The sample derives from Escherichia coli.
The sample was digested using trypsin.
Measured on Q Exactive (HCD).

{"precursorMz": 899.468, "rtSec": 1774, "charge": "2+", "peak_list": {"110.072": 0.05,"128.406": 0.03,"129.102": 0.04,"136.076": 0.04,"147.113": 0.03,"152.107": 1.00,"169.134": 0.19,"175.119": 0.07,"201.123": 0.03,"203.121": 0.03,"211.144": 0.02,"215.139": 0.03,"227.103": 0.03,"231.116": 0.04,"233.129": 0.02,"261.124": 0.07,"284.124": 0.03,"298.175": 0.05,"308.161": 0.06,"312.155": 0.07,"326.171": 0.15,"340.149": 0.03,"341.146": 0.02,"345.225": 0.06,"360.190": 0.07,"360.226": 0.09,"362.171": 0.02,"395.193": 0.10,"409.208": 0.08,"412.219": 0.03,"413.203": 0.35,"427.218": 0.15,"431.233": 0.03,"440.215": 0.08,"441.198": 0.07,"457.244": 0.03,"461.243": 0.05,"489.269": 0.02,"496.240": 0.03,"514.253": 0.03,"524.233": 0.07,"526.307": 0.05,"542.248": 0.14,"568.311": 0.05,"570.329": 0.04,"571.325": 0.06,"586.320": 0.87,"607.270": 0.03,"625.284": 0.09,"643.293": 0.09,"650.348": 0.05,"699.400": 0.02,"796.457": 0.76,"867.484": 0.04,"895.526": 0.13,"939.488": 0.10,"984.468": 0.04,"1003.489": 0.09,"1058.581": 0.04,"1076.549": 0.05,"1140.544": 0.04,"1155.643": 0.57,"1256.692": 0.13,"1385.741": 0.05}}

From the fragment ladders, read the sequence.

Precursor m/z 899.468 at 2+ works out to 1796.921 Da neutral mass.

With water plus a proton (19.018) as the starting point, the y ladder from the C-terminus reads:
y1 147.113: +128.095 = K
y 360.226: +213.113 = tentatively G + R, or N + V, order unknown
y 489.269: +129.043 = E
y 586.320: +97.051 = P
y 699.400: +113.080 = L/I
y 796.457: +97.057 = P
y 895.526: +99.069 = V
y 1058.581: +163.055 = Y
y 1155.643: +97.062 = P
y 1256.692: +101.049 = T
y 1385.741: +129.049 = E
The gap from the last y ion to the whole peptide (MH+) is 412.19, which corresponds to residues left unassigned

b series, N-terminal residue first, counted from a proton (1.007):
b 413.203: +412.196 = residues left unassigned
b 542.248: +129.045 = E
b 643.293: +101.045 = T

Reading, N- to C-terminus: [gap 412.196]ETPYVPLPE[gap 213.113]K (unresolved stretches are given as masses). L = Leu or Ile.

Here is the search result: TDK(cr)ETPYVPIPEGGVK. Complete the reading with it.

412.196 = TDK(cr) (calculated 412.196)
213.113 = GGV (calculated 213.111)
Peptide mass: 1796.920 Da (calculated).

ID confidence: confident, 99%
What each peak is: 129.10 [y1-H2O] | 136.08 [Imm-Y] | 147.11 [y1] | 211.14 [PI internal] | 227.10 [PE internal] | 233.13 [PY-CO internal] | 261.12 [PY internal] | 284.12 [PEG internal] | 298.18 [K(cr)E-CO internal] | 308.16 [K(cr)E-H2O internal] | 312.16 [DK(cr) internal] | 326.17 [K(cr)E internal] | 341.15 [PEGG internal] | 360.19 [PYV internal] | 360.23 [y4] | 362.17 [TPY internal] | 395.19 [b3-H2O] | 409.21 [K(cr)ET-H2O internal] | 413.20 [b3] | 427.22 [K(cr)ET internal] | 440.22 [PEGGV internal] | 441.20 [DK(cr)E internal] | 457.24 [PYVP internal] | 461.24 [TPYV internal] | 489.27 [y5] | 514.25 [a4] | 524.23 [b4-H2O] | 542.25 [b4] | 568.31 [y6-H2O] | 570.33 [PYVPI internal] | 586.32 [y6] | 625.28 [b5-H2O] | 643.29 [b5] | 699.40 [y7] | 796.46 [y8] | 895.53 [y9] | 984.47 [b8-H2O] | 1058.58 [y10] | 1155.64 [y11] | 1256.69 [y12] | 1385.74 [y13]
Likely co-fragmented peptide: MVVTLIHPIAM(ox)DDGLR/2 at m/z 898.97, with 175.12 [y1] | 231.12 [b2] | 345.23 [y3] | 431.23 [b4] | 1003.49 [y9] | 1140.54 [y10]